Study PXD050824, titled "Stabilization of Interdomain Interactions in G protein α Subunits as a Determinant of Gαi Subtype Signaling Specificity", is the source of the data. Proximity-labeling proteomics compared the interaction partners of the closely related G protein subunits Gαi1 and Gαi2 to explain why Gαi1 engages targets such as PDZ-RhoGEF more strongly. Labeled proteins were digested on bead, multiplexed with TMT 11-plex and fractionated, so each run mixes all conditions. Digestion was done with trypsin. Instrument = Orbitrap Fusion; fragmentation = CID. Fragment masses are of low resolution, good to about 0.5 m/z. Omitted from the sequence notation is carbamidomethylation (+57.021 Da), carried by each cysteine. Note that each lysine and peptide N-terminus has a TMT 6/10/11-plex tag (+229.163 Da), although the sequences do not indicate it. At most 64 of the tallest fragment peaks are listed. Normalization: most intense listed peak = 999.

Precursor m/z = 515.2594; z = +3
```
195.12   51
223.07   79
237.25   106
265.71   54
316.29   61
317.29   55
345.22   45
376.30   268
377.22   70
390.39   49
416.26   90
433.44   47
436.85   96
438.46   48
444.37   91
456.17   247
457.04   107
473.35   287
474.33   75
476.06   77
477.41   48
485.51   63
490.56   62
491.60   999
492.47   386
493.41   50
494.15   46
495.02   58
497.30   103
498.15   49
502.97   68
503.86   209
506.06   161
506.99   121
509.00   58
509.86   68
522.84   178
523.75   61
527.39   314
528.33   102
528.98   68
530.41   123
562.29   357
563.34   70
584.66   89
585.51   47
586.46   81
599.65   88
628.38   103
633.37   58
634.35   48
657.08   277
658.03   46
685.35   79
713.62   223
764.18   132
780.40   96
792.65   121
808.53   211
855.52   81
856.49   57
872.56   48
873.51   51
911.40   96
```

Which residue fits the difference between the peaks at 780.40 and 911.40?
Between the peaks lies a gap of 131.00, matching methionine (M), for which the residue mass is 131.04.

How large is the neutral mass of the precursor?
The neutral mass is 1542.756 Da, from (m/z − 1.00728) × 3.

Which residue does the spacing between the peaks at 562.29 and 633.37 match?
The gap is 71.08, which matches alanine (A), residue mass 71.04.

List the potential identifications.
CADFGMAADK
ID confidence: 99%

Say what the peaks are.
376.30 is y1+ +K, 562.29 is y3+ +AD, 633.37 is y4+ +A, 780.40 is b5+, 911.40 is b6+ +M, 456.17 is b6++, 491.60 is b7++ +A, 527.39 is b8++ +A, 584.66 is b9++ +D, 473.35 is y2-H2O+, 377.22 is y1+ isotope, 563.34 is y3+ isotope

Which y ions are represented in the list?
y1, y3 and y4.